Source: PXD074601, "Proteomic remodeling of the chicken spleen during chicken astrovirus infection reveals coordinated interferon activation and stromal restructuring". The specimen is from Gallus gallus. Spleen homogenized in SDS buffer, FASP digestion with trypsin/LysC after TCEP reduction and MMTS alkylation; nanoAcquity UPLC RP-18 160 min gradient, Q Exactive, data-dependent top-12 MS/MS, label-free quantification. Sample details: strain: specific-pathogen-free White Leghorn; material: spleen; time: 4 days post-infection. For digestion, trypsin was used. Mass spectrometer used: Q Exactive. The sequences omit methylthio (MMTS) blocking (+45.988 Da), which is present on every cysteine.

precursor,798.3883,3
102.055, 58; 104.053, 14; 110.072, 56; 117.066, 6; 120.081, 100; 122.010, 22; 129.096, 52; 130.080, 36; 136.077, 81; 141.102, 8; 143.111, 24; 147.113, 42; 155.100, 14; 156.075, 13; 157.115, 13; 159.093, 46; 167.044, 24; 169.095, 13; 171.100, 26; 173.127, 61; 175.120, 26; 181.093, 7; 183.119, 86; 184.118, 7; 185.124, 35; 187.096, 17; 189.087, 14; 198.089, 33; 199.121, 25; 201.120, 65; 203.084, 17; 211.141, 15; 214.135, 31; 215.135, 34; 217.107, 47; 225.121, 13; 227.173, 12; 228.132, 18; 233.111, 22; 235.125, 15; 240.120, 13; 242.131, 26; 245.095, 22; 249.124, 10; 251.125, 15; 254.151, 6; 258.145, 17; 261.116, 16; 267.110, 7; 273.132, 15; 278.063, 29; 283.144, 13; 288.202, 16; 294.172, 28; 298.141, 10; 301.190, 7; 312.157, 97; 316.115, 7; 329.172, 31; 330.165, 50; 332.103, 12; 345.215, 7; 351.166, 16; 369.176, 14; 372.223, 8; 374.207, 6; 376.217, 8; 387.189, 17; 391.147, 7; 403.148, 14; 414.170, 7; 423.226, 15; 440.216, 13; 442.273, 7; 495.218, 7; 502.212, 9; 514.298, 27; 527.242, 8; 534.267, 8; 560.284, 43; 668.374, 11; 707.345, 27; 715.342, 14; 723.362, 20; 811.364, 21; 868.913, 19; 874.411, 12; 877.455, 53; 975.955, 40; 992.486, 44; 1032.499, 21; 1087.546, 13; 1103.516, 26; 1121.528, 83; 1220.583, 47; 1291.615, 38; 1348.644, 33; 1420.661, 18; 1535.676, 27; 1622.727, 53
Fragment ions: imm. E 102.055 | imm. H 110.072 | imm. F 120.081 | y(1) 147.113 | a(2) 173.127 | b(2) 201.120 | internal LGS 258.145 | b(3)-H2O 312.157 | internal DEA 316.115 | b(3) 330.165 | internal SELG 387.189 | internal SDEA 403.148 | y(3) 423.226 | y(4) 560.284 | y(5) 707.345 | y(7) 877.455 | y(18)(2+) 975.955 | y(8) 992.486 | y(19)(2+) 1032.499 | y(9)-H2O 1103.516 | y(9) 1121.528 | y(10) 1220.583 | y(11) 1291.615 | y(12) 1420.661 | y(13) 1535.676 | y(14) 1622.727
Hits:
* ISELGSALSDEAVEDGLFHEFK, 0.99
Chemical formula: C106H161N25O38; Theoretical neutral mass: 2392.1434 Da; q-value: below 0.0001; Organism: Gallus gallus